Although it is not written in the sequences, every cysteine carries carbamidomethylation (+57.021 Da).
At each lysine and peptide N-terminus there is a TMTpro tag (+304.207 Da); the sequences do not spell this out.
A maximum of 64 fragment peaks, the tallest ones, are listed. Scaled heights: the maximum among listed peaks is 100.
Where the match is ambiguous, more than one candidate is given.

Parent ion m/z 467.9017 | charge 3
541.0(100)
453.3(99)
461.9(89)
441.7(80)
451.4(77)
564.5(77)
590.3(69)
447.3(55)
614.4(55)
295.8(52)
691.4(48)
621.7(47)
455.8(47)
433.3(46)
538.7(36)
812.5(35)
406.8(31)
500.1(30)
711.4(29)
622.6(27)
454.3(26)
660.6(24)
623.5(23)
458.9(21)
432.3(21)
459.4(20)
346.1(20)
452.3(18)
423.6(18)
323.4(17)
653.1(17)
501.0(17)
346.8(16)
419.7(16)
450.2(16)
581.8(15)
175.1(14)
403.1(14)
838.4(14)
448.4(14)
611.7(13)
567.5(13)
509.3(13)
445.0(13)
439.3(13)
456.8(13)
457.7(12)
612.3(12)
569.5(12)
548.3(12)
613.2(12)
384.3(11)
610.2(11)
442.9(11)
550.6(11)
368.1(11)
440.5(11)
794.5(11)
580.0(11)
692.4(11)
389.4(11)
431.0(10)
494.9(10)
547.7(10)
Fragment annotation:
175.1  y1
453.3  y3
590.3  y4
295.8  y4(2+)
691.4  y5
838.4  y6
419.7  y6(2+)
433.3  b1
564.5  b2
711.4  b3
812.5  b4
406.8  b4(2+)
614.4  b7(2+)
794.5  b4-18
461.9  prec-18(3+)
454.3  y3+i
692.4  y5+i
Possible sequences:
1. QMFTHYDR (confidence 0.99)
Elemental formula: C56[13C]7H93N15[15N]2O17S | Precursor mass error: +0.1 ppm | Matched intensity: 41% | Backbone bonds with an ion: 6 of 7 | Termini: one end was not made by the enzyme

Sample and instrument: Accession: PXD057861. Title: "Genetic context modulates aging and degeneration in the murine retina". Organism of origin: Mus musculus. The sample: material: retina; mixed conditions: nine mouse strains at 4, 12 and 18 months, both sexes, plus pooled carrier channel. The digesting enzyme was trypsin. Note that the data were acquired on Orbitrap Eclipse with CID fragmentation. Low-resolution MS/MS; allow 0.5 m/z on fragment masses.